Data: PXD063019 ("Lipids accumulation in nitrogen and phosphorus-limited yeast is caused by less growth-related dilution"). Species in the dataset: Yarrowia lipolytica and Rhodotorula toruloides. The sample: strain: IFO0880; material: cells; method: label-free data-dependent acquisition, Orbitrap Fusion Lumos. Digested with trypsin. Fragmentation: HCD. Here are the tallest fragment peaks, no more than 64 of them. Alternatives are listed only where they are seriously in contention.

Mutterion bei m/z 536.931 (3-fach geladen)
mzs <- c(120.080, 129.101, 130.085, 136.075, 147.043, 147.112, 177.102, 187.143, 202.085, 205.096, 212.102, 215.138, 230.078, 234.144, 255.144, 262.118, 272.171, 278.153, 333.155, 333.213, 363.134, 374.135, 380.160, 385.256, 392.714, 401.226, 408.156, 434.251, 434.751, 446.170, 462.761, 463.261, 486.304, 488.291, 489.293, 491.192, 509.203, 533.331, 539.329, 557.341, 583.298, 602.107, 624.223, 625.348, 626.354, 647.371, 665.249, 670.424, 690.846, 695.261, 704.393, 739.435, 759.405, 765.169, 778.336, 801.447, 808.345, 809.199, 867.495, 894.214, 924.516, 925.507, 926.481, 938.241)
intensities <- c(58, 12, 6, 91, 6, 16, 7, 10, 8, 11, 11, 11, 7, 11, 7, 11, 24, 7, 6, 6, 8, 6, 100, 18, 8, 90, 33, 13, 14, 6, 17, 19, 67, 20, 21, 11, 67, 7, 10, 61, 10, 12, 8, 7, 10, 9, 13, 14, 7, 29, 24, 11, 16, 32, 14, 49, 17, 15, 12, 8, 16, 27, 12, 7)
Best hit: ASALIDALPGNSLVSK plus an iron(III) ion in place of three protons (+52.911 Da), site not determined (90%)
Neutral mass: 1607.771 Da
Assignments: y1-H2O at 129.101; y1-NH3 at 130.085; y1 at 147.112; b3-H2O at 212.102; y4-NH3++ at 215.138; y2 at 234.144; y3 at 333.213; y8-NH3++ at 392.714; y8++ at 401.226; y5 at 533.331; b6 at 624.223; y6 at 647.371; b7 at 695.261; y7 at 704.393; y8 at 801.447; b8 at 808.345